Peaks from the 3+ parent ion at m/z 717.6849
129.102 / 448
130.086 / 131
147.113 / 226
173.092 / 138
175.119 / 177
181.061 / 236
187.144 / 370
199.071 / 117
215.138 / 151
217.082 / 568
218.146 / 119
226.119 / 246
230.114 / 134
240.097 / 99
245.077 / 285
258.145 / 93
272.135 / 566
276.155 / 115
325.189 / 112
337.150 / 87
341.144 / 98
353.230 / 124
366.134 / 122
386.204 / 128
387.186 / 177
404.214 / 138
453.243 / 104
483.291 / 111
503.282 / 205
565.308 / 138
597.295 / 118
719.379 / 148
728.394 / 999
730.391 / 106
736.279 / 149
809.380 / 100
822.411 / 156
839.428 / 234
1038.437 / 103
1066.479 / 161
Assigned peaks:
  129.10 y1-H2O
  130.09 y1-NH3
  147.11 y1
  217.08 a2
  226.12 internal QP
  230.11 internal TQ
  245.08 b2
  258.15 y2-H2O
  276.16 y2
  325.19 internal PQV
  341.14 internal PDQ
  353.23 internal PVR
  386.20 y3-H2O
  387.19 y3-NH3
  404.21 y3
  453.24 internal QPQV
  503.28 y4
  565.31 internal PVRPD
  597.30 b5
  728.39 y6
  809.38 b7
  839.43 y7-NH3
  1066.48 b9
Possible sequences:
#1 DEPVRPDQETQQPQVQEK: 99%
Modified residues: none | Share of listed intensity explained: 63% | Backbone bonds with an ion: 9 of 17 | Measured neutral mass: 2150.033 Da | Residues whose order the peaks leave open: D1-E2, P3-R5, P6-D7, Q8-E9, T10-Q12, P13-Q14

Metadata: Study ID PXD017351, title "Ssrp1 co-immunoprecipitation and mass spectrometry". Taxonomy: Mus musculus. The study asks how the histone H2A/H2B chaperone FACT silences endogenous retroviruses in mouse embryonic stem cells. To find Ssrp1 interaction partners, HA-tagged Ssrp1 was immunoprecipitated from mouse embryonic stem cells and compared with cells expressing the HA tag alone. Experimental condition: strain: E14 embryonic stem cells; material: cells; treatment: control: 3HA tag only (empty pCAG-3HA); extract: anti-HA immunoprecipitation. Proteins were subjected to digestion with trypsin. Data were collected with HCD fragmentation on Q Exactive.